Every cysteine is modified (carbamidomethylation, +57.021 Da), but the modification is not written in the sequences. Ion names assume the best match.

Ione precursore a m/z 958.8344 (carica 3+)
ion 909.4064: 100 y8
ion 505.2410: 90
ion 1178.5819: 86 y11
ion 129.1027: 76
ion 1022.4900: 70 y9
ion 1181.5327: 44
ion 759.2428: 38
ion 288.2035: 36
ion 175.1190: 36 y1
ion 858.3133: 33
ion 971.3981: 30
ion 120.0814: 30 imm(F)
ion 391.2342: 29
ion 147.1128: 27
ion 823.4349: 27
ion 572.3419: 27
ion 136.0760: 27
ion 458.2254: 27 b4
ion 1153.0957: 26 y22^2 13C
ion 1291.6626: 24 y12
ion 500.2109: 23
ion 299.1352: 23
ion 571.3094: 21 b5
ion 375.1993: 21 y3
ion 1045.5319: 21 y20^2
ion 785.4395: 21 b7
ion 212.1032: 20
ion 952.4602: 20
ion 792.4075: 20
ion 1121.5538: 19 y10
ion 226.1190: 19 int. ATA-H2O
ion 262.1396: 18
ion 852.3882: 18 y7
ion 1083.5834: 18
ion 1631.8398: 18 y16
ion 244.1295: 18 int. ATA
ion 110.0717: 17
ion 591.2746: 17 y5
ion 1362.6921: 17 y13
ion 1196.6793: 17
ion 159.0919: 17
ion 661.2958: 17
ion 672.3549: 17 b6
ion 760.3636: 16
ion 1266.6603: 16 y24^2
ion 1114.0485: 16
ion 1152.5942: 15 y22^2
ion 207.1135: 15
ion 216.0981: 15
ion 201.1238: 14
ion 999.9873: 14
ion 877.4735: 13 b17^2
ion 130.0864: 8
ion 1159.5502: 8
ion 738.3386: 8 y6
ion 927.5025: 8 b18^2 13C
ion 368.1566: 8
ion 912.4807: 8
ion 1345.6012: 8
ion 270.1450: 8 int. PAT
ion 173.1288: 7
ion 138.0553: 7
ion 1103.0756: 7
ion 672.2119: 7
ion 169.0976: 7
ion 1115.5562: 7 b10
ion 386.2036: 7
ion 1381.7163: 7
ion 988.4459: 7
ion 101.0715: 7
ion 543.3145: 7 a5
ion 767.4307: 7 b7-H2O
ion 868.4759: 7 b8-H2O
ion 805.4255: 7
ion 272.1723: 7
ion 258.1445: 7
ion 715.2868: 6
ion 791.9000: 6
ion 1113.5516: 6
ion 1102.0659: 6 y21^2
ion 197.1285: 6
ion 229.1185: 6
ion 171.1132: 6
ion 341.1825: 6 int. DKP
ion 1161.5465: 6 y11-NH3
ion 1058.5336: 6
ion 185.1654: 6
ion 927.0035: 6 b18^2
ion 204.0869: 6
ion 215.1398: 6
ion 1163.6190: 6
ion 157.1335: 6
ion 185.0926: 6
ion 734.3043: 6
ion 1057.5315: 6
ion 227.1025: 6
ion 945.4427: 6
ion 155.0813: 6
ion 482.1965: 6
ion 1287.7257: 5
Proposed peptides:
* VDKDITLTNDKPATAIGVIGNFTDAER, probability 0.99
Modified residues: none
Chemical formula: C124H204N34O44
Monoisotopic mass: 2873.4771 Da
Backbone bonds with an ion: 18 of 26
From protein: Kinesin-1 heavy chain (KIF5B, P33176)

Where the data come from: Biological source: Homo sapiens. Recorded for this sample: material: kidney tissue; method: LC-MS/MS, Q Exactive HF. Fragmentation | HCD.